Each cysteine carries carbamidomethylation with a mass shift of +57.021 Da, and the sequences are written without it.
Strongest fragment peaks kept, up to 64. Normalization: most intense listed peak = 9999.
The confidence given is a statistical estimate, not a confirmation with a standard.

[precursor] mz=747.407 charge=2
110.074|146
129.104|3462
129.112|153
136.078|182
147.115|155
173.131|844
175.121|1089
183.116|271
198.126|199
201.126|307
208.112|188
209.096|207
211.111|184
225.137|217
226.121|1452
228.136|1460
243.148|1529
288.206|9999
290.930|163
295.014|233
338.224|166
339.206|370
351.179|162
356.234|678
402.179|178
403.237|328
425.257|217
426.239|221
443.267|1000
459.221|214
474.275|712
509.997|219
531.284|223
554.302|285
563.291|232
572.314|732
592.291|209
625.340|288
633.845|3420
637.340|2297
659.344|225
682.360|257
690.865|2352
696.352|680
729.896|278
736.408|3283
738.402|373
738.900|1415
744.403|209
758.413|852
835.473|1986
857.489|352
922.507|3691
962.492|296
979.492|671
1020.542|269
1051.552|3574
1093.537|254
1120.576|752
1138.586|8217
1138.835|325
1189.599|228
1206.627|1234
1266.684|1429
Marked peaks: 175.121 -> y1+, 288.206 -> y2+, 403.237 -> y3+, 474.275 -> y4+, 637.340 -> y5+, 736.408 -> y6+, 835.473 -> y7+, 922.507 -> y8+, 1051.552 -> y9+, 1138.586 -> y10+, 1266.684 -> y11+, 633.845 -> y11++, 690.865 -> y12++, 228.136 -> b2+, 356.234 -> b3+, 443.267 -> b4+, 572.314 -> b5+, 659.344 -> b6+, 758.413 -> b7+, 857.489 -> b8+, 1020.542 -> b9+, 1206.627 -> b11+, 1120.576 -> y10-H2O+, 625.340 -> y11-NH3++, 682.360 -> y12-NH3++, 211.111 -> b2-NH3+, 338.224 -> b3-H2O+, 339.206 -> b3-NH3+, 425.257 -> b4-H2O+, 426.239 -> b4-NH3+, 554.302 -> b5-H2O+, 1189.599 -> b11-NH3+, 738.402 -> prec-H2O++, 738.900 -> prec-NH3++, 243.148 -> NK internal, 136.078 -> Y immonium
Rank 1: INKSESVVYADIR, 99%
Modifications: none
Share of listed intensity explained: 82%
Order taken from the database: none

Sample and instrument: The sample derives from Homo sapiens. Proteolysis was carried out with trypsin. Fragmented by HCD.